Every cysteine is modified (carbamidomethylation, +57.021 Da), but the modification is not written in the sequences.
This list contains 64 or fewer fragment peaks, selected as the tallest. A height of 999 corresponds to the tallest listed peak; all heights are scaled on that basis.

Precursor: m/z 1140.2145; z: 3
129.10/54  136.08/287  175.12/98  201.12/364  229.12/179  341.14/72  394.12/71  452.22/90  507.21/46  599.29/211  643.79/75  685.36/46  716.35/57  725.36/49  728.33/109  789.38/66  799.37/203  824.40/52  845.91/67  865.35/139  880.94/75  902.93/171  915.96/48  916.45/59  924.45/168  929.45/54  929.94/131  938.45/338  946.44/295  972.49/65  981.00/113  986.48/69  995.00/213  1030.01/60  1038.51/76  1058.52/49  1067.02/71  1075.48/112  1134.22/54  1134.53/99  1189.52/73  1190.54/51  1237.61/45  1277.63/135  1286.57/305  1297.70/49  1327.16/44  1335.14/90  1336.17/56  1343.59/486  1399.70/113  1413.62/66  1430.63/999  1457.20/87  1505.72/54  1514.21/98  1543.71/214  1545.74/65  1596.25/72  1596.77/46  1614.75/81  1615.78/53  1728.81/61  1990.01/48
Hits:
1. DLYDDKDGLRKEELNAISGPNEFAEFYNR [firm]
Formula: C150H224N40O52; Error: +3.0 ppm; Neutral mass: 3417.622 Da; Residues whose order the peaks leave open: D1-L2, D5-K6, G8-E13, Y27-N28
What each peak is: 1430.63: y12 | 1343.59: y11 | 201.12: a2 | 938.45: b16^2+ | 1286.57: y10 | 946.44: y7 | 136.08: imm Y | 1543.71: y13 | 995.00: b17^2+ | 599.29: y4 | 799.37: y6 | 229.12: b2 | 902.93: b15^2+ | 865.35: b7 | 1277.63: y22^2+ | 929.94: b16-NH3^2+ | 1075.48: y8 | 728.33: y5 | 1134.53: p-NH3^3+ | 1514.21: y26^2+ | 175.12: y1 | 452.22: y3 | 1335.14: y23^2+ | 1614.75: y14 | 1038.51: b18^2+ | 643.79: y10^2+ | 1189.52: y9 | 341.14: int(PNE) | 394.12: int(YDD) | 1067.02: b19^2+ | 986.48: b17-NH3^2+ | 845.91: b14^2+ | 789.38: b13^2+ | 929.45: b16-H2O^2+ | 507.21: b4

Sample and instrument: The sample analysed here came from Homo sapiens. Conditions of this sample: clinical group: histologically normal; time: fetal; material: heart; extract: basic reversed-phase peptide fractionation; method: basic reversed-phase fractionation, LTQ Orbitrap Elite; fraction: 18. The enzyme used for digestion was trypsin. Ion dissociation was performed by HCD.